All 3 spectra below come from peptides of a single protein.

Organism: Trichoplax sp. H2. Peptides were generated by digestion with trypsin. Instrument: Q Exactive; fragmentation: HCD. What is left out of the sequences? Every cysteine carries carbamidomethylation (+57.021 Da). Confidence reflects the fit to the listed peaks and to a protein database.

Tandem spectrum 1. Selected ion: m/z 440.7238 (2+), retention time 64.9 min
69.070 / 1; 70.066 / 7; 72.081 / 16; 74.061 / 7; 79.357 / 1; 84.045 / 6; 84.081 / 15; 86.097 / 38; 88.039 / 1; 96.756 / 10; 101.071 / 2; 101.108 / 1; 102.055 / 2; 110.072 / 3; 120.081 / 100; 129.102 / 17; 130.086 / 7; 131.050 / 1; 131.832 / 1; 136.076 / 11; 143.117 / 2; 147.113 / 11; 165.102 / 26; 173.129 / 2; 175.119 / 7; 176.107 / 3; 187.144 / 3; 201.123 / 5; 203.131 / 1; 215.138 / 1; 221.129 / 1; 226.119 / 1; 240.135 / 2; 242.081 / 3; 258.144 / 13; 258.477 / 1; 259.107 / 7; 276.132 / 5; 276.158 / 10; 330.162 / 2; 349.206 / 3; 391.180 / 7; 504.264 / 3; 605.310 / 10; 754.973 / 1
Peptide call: FQTLDEK
Certainty: 0.99
Peak assignments: Imm-T 74.061; Imm-E-H2O 84.045; Imm-K-NH3 84.081; Imm-L/I 86.097; Imm-D 88.039; Imm-Q 101.071; Imm-K 101.108; Imm-E 102.055; Imm-F 120.081; y1-H2O 129.102; y1-NH3 130.086; y1 147.113; internal TL-CO 187.144; internal TL 215.138; y2-H2O 258.144; b2-NH3 259.107; b2 276.132; y2 276.158; internal TLD 330.162; y3 391.180; y4 504.264; y5 605.310

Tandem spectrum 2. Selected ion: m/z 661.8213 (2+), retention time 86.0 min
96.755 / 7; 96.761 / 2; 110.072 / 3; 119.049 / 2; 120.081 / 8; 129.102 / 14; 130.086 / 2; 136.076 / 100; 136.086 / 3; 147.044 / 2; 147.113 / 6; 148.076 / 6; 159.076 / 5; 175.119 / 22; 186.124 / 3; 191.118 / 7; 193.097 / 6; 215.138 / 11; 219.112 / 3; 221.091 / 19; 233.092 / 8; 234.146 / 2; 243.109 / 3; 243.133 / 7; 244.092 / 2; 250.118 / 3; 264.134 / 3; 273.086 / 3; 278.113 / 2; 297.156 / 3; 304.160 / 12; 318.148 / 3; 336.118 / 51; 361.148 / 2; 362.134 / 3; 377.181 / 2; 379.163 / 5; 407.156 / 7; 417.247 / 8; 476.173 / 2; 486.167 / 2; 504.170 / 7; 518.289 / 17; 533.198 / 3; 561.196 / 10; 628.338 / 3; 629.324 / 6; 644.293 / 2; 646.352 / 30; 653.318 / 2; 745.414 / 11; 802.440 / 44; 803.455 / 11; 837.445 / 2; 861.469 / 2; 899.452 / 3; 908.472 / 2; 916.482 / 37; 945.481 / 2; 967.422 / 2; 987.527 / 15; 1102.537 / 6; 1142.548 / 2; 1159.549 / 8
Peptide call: YGDANGVQTIER
Certainty: 0.99
Peak assignments: Imm-Y 136.076; y1 175.119; a2 193.097; internal TI 215.138; b2 221.091; internal ANG 243.109; internal IE 243.133; internal GDA 244.092; y2 304.160; b3 336.118; a4 379.163; b4 407.156; y3 417.247; b5-NH3 504.170; y4 518.289; b6-NH3 561.196; y5-H2O 628.338; y5-NH3 629.324; y5 646.352; precursor-NH3 2+ 653.318; y6 745.414; y7 802.440; y8-NH3 899.452; y8 916.482; y9 987.527; y10 1102.537; y11-NH3 1142.548; y11 1159.549

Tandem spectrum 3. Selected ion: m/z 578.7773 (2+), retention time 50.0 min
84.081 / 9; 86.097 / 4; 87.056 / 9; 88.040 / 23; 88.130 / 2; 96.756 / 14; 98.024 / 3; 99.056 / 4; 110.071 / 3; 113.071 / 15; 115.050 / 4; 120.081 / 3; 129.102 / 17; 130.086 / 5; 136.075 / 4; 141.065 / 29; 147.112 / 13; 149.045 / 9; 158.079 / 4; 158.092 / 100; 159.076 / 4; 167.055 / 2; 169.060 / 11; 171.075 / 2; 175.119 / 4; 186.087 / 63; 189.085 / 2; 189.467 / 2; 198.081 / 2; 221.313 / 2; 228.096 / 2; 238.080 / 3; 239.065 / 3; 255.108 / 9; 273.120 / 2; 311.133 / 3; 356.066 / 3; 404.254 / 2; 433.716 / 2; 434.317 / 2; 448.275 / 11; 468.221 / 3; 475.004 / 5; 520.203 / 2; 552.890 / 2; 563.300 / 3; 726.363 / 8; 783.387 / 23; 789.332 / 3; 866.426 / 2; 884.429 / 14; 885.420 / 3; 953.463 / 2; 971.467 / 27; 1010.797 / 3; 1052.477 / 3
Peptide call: NASTGYDTTVK
Certainty: 0.99
Peak assignments: Imm-K-NH3 84.081; a1 87.056; Imm-D 88.040; y1-H2O 129.102; y1-NH3 130.086; Imm-Y 136.075; internal AS-H2O 141.065; y1 147.112; a2 158.092; internal AS 159.076; b2-NH3 169.060; internal ST-H2O 171.075; b2 186.087; internal ST 189.085; b3-H2O 255.108; b3 273.120; y8-H2O 2+ 433.716; y4 448.275; y5 563.300; y6 726.363; y7 783.387; y8-H2O 866.426; y8 884.429; y9-H2O 953.463; y9 971.467

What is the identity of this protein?
60S ribosomal protein L3 (TRIADDRAFT_63703, B3RMI6, Trichoplax adhaerens).

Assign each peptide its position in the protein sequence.
YGDANGVQTIER (143-154), NASTGYDTTVK (301-311), FQTLDEK (378-384).

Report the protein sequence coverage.
The peptides include 30 of the 399 residues of the protein (8%).